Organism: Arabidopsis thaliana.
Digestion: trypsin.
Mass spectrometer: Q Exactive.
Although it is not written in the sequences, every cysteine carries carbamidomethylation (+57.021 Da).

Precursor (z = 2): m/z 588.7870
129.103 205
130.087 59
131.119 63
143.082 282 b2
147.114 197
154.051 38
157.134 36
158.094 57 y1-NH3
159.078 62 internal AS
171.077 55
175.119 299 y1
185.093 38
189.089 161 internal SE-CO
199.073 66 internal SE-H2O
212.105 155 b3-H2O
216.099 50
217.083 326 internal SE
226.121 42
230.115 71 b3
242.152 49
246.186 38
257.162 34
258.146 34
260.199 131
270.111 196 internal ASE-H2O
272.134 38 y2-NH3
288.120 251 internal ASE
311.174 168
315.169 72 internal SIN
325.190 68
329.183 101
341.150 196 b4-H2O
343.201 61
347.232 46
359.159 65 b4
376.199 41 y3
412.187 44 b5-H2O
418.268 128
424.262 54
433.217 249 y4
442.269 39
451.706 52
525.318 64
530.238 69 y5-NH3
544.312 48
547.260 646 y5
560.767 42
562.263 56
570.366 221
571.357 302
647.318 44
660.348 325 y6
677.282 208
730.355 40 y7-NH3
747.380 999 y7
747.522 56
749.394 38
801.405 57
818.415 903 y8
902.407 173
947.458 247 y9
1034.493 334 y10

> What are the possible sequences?
AASEASINGSNR [near certain]

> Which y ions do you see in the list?
y1, y3, y4, y5, y6, y7, y8, y9 and y10.

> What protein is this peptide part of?
Uracil phosphoribosyltransferase, chloroplastic (UPP, Q9M336), residues 67 to 78 (not unique: other genes encoding it, 1).

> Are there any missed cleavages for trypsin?
Missed sites: 0.

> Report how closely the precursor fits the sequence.
From the calculated m/z, 588.7838, an error of +5.4 ppm follows.